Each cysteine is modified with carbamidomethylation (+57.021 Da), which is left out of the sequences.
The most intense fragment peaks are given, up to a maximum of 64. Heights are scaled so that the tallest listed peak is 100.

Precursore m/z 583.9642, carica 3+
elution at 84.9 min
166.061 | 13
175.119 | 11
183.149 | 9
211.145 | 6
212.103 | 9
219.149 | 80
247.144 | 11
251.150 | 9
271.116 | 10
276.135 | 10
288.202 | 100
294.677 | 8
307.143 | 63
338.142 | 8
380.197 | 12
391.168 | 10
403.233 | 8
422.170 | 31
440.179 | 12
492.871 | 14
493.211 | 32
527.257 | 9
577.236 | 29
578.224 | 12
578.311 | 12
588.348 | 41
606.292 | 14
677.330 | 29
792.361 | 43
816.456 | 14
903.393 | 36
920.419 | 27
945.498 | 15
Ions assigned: y1+ = 175.12; y2+ = 288.20; y5++ = 294.68; b6-NH3++ = 338.14; y3+ = 403.23; b4-H2O+ = 440.18; b5-H2O+ = 577.24; b5-NH3+ = 578.22; y5+ = 588.35; y7+ = 816.46; y8+ = 945.50
Peptide candidates:
#1 QEAEHPIEEVGKDLR	99%
Mods: none
Formula: C74H120N22O27
Monoisotopic mass: 1748.8693 Da
Mass error: +0.8 ppm
Cleavages seen: 6 of 14
Precursor neutral mass: 1748.871 Da
Residues whose order the peaks leave open: Q1-I7, E9-V10, G11-K12
Apparently also in the isolation window: VFQDALADCK (2+, m/z 583.78): b2+ = 247.14; y2+ = 307.14; y3+ = 422.17; y4+ = 493.21; y5+ = 606.29; y6+ = 677.33; y7+ = 792.36; y8+ = 920.42

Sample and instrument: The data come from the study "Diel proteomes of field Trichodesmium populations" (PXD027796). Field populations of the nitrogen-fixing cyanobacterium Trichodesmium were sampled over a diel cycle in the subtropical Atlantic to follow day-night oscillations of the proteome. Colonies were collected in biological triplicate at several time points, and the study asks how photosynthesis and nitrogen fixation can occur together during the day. Hand-picked colonies rinsed in filtered seawater, collected on 0.2 µm filters and flash frozen; SDS protein extraction, tube-gel trypsin digestion; 4 h C18 nanoLC gradient on a Q Exactive HF, MS1 m/z 380-1280, data-dependent acquisition. The digest was prepared with trypsin. Measurements were performed with Q Exactive HF as the instrument.